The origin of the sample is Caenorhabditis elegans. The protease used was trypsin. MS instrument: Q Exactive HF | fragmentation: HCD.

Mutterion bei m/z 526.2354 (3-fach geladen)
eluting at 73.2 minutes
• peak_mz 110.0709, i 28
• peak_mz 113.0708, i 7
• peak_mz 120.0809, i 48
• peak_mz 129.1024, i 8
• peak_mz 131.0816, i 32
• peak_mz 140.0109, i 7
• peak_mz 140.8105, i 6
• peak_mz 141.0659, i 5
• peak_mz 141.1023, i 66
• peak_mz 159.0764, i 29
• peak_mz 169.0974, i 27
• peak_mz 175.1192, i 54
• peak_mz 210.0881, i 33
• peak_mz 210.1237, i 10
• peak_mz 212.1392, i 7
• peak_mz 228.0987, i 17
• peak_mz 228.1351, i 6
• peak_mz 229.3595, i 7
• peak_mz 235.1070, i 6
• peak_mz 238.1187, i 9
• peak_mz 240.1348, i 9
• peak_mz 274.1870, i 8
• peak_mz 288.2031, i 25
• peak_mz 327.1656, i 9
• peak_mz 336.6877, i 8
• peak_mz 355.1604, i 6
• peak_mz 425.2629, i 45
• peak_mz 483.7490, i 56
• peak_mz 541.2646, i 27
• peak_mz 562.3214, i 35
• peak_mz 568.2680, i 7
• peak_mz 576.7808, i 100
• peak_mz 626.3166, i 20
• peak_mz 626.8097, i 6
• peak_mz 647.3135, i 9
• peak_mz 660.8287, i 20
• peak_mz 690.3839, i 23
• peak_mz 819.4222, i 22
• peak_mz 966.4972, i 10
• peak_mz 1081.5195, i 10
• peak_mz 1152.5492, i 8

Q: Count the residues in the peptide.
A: Residue count: 13.

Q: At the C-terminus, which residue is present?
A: R (arginine).

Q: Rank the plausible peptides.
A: ASS[Phospho]VADFEQHHIR [high, 98%]

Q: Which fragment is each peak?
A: 175.12 y1 | 288.20 y2 | 425.26 y3 | 562.32 y4 | 690.38 y5 | 819.42 y6 | 966.50 y7 | 483.75 y7++ | 1081.52 y8 | 541.26 y8++ | 1152.55 y9 | 576.78 y9++ | 626.32 y10++ | 159.08 b2 | 568.27 y9-NH3++ | 660.83 y11-H3PO4++ | 141.07 b2-H2O | 228.10 b3-H3PO4 | 327.17 b4-H3PO4 | 131.08 a2 | 110.07 imm H | 120.08 imm F

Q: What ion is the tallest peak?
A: The ion observed at m/z 576.7808 is y9++. It represents the last 9 residues (ADFEQHHIR), charge 2+.

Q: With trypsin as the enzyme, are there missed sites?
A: None were missed.